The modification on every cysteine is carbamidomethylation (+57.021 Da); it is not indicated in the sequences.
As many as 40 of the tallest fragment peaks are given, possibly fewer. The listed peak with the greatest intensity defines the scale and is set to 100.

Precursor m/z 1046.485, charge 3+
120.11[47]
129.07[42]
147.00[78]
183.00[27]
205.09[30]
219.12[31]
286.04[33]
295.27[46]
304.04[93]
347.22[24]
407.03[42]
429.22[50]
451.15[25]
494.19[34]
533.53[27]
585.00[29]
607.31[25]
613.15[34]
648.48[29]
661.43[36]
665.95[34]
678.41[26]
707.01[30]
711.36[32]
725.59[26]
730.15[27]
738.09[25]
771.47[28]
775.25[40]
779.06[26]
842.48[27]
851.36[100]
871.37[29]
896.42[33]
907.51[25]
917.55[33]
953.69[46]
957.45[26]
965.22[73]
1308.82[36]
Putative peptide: GITTMIEGELGEVEAEGPSVTEGASSQSSER - 45%
Measured neutral mass: 3136.433 Da
Annotation:
y2 304.04
y6++ 347.22
y14++ 711.36
y8 851.36
b18++ 907.51
y19++ 953.69

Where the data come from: Sampled organism(s): Mus musculus. Conditions of this sample: material: foetal testis; time: embryonic day 16.5; genotype: wild type; treatment: benzonase; extract: anti-HA immunoprecipitation. Proteins were cut into peptides with trypsin. Which instrument and fragmentation? Orbitrap Fusion Lumos and HCD. Low-resolution MS/MS; allow 0.5 m/z on fragment masses.